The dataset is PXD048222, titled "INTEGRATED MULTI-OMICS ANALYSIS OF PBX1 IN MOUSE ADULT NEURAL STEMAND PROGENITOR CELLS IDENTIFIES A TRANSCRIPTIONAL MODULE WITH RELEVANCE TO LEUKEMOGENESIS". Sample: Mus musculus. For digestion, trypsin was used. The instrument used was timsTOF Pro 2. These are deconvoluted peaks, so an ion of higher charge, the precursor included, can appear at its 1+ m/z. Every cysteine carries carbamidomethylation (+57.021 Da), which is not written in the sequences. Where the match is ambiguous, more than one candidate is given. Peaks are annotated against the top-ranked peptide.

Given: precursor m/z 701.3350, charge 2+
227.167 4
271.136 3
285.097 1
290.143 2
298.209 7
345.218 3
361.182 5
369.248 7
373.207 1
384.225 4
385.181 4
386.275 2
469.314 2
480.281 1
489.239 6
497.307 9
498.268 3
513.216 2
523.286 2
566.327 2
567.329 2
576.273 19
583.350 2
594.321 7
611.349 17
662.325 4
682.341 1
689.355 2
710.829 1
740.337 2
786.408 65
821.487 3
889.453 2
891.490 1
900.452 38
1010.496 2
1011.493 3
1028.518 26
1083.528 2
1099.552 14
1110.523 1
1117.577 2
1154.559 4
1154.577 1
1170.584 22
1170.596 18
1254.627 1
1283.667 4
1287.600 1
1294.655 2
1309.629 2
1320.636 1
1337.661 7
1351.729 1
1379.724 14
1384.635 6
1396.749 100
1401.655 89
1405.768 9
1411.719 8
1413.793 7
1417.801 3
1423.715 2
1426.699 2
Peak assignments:
345.218 → y3+ +GLR
662.325 → y6+ +AMD
889.453 → y8+ +NI
1117.577 → y10+ +DL
1254.627 → y11+ +H
285.097 → b2+ +M[Oxidation]H
513.216 → b4+ +DL
740.337 → b6+ +NI
1099.552 → y10-H2O+
1401.655 → prec+
Matches:
* M[Oxidation]HDLNIAMDGLR: 80%
* M[Oxidation]HDLNLAMDGLR: 10%
The I/L forms fit the peaks equally well.